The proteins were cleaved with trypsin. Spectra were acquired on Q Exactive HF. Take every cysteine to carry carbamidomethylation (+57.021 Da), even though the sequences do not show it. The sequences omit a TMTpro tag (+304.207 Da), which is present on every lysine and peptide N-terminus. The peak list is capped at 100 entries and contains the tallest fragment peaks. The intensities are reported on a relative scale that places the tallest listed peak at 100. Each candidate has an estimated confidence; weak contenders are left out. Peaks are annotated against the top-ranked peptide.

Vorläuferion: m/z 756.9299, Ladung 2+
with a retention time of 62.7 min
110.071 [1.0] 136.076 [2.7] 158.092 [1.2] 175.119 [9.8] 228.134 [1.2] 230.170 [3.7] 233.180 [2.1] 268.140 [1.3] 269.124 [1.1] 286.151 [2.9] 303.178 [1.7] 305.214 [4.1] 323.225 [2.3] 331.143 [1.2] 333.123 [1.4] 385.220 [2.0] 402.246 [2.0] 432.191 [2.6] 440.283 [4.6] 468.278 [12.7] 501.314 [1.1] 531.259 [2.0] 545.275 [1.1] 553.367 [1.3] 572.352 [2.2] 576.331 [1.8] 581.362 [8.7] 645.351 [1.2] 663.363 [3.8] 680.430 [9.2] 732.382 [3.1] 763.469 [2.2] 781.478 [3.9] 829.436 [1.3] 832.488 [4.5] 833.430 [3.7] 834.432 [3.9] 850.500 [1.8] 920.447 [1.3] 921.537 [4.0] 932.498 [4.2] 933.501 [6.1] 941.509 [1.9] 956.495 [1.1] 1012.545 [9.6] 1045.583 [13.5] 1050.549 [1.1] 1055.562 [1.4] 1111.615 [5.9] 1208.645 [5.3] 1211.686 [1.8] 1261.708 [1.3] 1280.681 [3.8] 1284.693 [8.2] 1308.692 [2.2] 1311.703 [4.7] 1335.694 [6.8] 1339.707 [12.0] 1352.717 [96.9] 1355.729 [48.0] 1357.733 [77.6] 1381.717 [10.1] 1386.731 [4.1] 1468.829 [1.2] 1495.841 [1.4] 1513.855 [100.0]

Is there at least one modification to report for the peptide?
No.

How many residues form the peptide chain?
The peptide has 10 residues.

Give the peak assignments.
175.119	y1 +R
303.178	y2 +Q
402.246	y3 +V
501.314	y4 +V
572.352	y5 +A
732.382	y6 +C
833.430	y7 +T
932.498	y8 +V
1045.583	y9 +I
468.278	b1 +Y
581.362	b2 +I
680.430	b3 +V
781.478	b4 +T
941.509	b5 +C
1012.545	b6 +A
1111.615	b7 +V
158.092	y1-NH3
286.151	y2-NH3
385.220	y3-NH3
763.469	b4-H2O
440.283	a1
553.367	a2
136.076	immonium Y
305.214	tag ion
834.432	y7 13C

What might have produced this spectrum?
#1 YIVTCAVVQR	0.99

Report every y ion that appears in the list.
y1, y2, y3, y4, y5, y6, y7, y8 and y9.

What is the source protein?
Dynein light chain Tctex-type 3 (Dynlt3, Q5XI90), residues 64 to 73 (other genes whose proteins hold it: 1).

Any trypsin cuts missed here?
Missed sites: 0.

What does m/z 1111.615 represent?
The peak at m/z 1111.615 is b7: the first 7 residues (YIVTCAV), charge 1+.